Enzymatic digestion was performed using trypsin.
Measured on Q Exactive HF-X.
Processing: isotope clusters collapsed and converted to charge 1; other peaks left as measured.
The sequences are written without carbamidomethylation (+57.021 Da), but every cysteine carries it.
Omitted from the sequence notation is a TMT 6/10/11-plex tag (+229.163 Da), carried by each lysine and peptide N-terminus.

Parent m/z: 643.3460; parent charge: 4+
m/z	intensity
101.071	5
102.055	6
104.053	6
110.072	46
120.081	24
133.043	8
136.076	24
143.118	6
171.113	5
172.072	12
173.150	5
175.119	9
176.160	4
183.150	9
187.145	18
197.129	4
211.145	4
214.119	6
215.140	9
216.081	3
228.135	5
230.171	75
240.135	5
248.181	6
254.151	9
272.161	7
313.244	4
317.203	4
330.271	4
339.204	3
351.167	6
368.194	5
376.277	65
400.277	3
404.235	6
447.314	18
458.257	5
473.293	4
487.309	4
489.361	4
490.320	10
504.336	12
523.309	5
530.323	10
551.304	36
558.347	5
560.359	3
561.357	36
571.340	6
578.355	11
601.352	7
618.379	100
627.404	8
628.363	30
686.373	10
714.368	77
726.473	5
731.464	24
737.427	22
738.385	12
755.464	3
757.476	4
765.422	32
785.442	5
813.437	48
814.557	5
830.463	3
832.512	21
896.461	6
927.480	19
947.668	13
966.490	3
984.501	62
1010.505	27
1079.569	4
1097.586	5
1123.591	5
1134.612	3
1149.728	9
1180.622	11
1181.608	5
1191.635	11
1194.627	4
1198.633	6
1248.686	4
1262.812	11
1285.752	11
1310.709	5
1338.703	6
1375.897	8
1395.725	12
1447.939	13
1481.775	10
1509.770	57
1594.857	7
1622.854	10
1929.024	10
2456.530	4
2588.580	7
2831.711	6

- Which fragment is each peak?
    376.277 y1 +K
  447.314 y2 +A
  578.355 y3 +M
  738.385 y4 +C
  1134.612 b7
  1191.635 b8 +G
  1338.703 b9 +F
  1395.725 b10 +G
  1509.770 b11 +N
  1622.854 b12 +L
  1310.709 a9
  1481.775 a11
  1594.857 a12
  101.071 immonium Q
  104.053 immonium M
  120.081 immonium F
  133.043 immonium C(cam)
  136.076 immonium Y
  230.171 tag ion

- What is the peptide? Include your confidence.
  1. IDRYTQQGFGNLPICMAK, probability 99%

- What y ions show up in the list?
  y1, y2, y3 and y4.

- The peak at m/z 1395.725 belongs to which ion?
  m/z 1395.725 is identified as b10, representing the first 10 residues (IDRYTQQGFG), charge 1+.

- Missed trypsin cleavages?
  Number missed: 1, directly after R3.